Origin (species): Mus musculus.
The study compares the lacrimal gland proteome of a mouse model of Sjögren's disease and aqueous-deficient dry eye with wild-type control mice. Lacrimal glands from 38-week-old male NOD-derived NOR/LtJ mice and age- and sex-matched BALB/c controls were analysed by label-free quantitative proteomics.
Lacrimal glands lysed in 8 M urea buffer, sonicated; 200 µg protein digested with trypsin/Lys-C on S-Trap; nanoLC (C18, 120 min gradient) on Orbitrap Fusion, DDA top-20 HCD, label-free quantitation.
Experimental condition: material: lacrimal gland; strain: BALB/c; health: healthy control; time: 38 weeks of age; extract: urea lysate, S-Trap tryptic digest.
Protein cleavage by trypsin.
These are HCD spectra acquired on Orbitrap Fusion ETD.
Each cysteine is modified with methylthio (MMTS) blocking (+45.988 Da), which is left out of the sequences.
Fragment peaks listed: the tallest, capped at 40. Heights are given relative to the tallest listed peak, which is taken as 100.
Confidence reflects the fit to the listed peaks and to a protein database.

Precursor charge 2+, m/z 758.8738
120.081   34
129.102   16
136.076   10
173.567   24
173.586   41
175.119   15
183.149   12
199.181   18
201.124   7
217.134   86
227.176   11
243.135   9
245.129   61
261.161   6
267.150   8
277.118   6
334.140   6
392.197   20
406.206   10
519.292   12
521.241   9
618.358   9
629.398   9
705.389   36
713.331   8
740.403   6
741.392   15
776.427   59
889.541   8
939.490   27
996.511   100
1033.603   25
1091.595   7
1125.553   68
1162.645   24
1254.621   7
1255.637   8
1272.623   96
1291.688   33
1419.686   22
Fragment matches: {"120.08": "F immonium", "136.08": "Y immonium", "175.12": "y1", "201.12": "LS internal", "217.13": "a2", "245.13": "b2", "277.12": "FE internal", "334.14": "FEG internal", "392.20": "b3", "406.21": "y4", "519.29": "y5", "521.24": "b4", "618.36": "y6", "705.39": "y7", "776.43": "y8", "939.49": "y9", "996.51": "y10", "1125.55": "y11", "1254.62": "y12-H2O", "1272.62": "y12", "1419.69": "y13"}
Proposed sequence: PFFEGYASVLSGSR (very high, 99%)
Molecular formula: C70H101N17O21 | Intensity explained: 71% | Bond coverage: 11 of 13 | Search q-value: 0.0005 | Protein's organism: Mus musculus | Cleavage: one end was not made by the enzyme | Residues whose order the peaks leave open: S11-S13